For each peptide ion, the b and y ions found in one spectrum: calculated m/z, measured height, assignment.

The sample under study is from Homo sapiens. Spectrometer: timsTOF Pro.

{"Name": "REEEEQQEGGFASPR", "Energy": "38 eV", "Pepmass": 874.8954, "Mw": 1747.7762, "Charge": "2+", "data": [[286.151, 92, "b2"], [359.204, 80, "y3"], [415.194, 90, "b3"], [544.236, 59, "b4"], [577.309, 59, "y5"], [673.279, 100, "b5"], [691.352, 46, "y7"], [801.337, 58, "b6"], [1058.438, 44, "b8"], [1076.512, 20, "y10"], [1319.550, 95, "b11"]]}

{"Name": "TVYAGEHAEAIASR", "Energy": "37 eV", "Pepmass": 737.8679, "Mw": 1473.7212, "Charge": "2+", "data": [[262.151, 57, "y2"], [333.188, 29, "y3"], [364.187, 79, "b3"], [435.224, 100, "b4"], [446.272, 98, "y4"], [492.245, 54, "b5"], [517.309, 24, "y5"], [621.288, 64, "b6"], [646.352, 65, "y6"], [717.389, 93, "y7"], [758.347, 23, "b7"], [829.384, 20, "b8"], [854.448, 34, "y8"], [958.427, 11, "b9"], [983.490, 27, "y9"], [1029.464, 32, "b10"], [1040.512, 49, "y10"], [1111.549, 25, "y11"], [1274.612, 56, "y12"]]}

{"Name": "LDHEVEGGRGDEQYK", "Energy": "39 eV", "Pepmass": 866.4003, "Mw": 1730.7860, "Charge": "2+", "data": [[310.176, 63, "y2"], [438.235, 100, "y3"], [495.220, 98, "b4"], [567.277, 72, "y4"], [594.288, 69, "b5"], [723.331, 86, "b6"], [1009.470, 15, "y9"], [1138.512, 34, "y10"], [1165.523, 74, "b11"], [1237.581, 31, "y11"]]}

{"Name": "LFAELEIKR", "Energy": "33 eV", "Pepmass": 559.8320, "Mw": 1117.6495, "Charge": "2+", "data": [[261.160, 52, "b2"], [303.214, 67, "y2"], [332.197, 53, "b3"], [416.298, 55, "y3"], [461.239, 28, "b4"], [545.341, 75, "y4"], [658.425, 83, "y5"], [787.467, 7, "y6"], [858.504, 100, "y7"], [944.545, 7, "b8"], [1005.573, 14, "y8"]]}